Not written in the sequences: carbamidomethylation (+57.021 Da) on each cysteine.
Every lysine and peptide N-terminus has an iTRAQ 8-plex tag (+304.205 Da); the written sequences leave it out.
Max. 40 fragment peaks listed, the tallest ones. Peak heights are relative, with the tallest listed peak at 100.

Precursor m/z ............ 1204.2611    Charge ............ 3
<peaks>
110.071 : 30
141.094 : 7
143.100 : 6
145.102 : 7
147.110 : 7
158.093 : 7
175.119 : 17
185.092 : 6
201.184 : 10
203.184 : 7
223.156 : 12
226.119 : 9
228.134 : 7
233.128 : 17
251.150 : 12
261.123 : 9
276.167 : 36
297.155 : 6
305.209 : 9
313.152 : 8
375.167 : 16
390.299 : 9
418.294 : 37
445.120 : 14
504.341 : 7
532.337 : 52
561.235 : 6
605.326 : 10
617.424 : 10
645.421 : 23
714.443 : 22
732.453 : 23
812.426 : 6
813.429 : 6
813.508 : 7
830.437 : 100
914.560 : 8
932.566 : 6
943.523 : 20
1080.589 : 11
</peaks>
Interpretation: LNLSVTTPYNADFDGDEM(+15.99)NLHLPQSLETR [0.90]
Modified residues: oxidation on M18
Formula: C149[13C]7H244N41[15N]O54S
Cleavages seen: 11 of 28
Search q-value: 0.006
Stretches of unproven order: V5-T6, T7-L20, P23-Q24, S25-E27
Peak annotations: 110.07 [imm H] | 158.09 [y_1-NH3] | 175.12 [y_1] | 223.16 [internal-LH-CO] | 226.12 [internal-PQ] | 228.13 [internal-NL] | 233.13 [internal-PY-CO] | 251.15 [internal-LH] | 261.12 [internal-PY] | 276.17 [y_2] | 305.21 [whole tag] | 313.15 [internal-PQS] | 375.17 [internal-PYN] | 390.30 [a_1] | 418.29 [b_1] | 504.34 [a_2] | 532.34 [b_2] | 561.24 [internal-PYNAD] | 605.33 [y_5] | 617.42 [a_3] | 645.42 [b_3] | 714.44 [b_4-H2O] | 732.45 [b_4] | 812.43 [y_7-H2O] | 813.43 [y_7-NH3] | 813.51 [b_5-H2O] | 830.44 [y_7] | 914.56 [b_6-H2O] | 932.57 [b_6] | 943.52 [y_8] | 1080.59 [y_9]

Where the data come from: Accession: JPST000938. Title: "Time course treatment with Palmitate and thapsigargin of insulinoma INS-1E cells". In terms of species, the sample is from Rattus rattus. Sample conditions: material: INS-1E insulinoma cells; strain: INS-1E. The proteins were cleaved with trypsin. Peptides were fragmented with HCD and the spectra were recorded on LTQ Orbitrap Velos.